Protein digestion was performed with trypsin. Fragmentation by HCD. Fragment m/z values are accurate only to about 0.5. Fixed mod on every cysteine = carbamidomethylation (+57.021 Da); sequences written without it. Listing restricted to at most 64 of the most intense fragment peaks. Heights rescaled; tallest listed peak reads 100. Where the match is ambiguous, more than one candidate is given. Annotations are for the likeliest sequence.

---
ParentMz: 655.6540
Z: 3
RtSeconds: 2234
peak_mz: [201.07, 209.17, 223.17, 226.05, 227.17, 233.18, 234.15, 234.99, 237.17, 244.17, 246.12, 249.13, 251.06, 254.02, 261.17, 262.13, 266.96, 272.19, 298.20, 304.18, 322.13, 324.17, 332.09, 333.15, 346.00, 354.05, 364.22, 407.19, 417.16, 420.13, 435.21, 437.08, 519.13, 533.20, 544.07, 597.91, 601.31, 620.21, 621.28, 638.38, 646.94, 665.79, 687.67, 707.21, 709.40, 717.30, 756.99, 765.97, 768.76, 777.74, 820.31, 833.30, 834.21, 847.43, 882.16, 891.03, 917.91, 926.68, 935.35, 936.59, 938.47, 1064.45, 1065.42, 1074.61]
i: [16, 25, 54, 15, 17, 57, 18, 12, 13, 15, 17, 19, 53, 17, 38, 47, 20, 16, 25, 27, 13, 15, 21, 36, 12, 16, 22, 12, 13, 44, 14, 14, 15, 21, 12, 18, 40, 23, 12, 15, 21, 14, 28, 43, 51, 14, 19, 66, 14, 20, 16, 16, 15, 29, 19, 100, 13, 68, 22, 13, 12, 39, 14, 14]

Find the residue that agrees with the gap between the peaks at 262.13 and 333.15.
Gap of 71.02 observed, consistent with residue mass 71.04 for alanine (A).

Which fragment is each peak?
y2 (262.13); y3 (333.15); y4 (420.13); y5 (533.20); y6 (620.21); y7 (707.21); y8 (820.31); y9 (935.35); y10 (1064.45); y11 2+ (601.31); y12 2+ (665.79); y13 2+ (709.40); y14 2+ (765.97); y15 2+ (847.43); y16 2+ (891.03); y17 2+ (926.68); b3 (272.19); b4 (435.21); b13 2+ (717.30); b4-H2O (417.16); a4 (407.19); y6 isotope (621.28); y10 isotope (1065.42)

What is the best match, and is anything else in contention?
LASYLSEHEDLSSLSADK [secure, 99%]

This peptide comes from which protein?
Polyketide synthase PksJ (pksJ, P40806), residues 659 to 676.

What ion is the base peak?
m/z 891.03 is labelled y16 2+, which refers to the last 16 residues (SYLSEHEDLSSLSADK), charge 2+.

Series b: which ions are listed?
b3, b4 and b13.

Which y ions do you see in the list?
y2, y3, y4, y5, y6, y7, y8, y9, y10, y11, y12, y13, y14, y15, y16 and y17.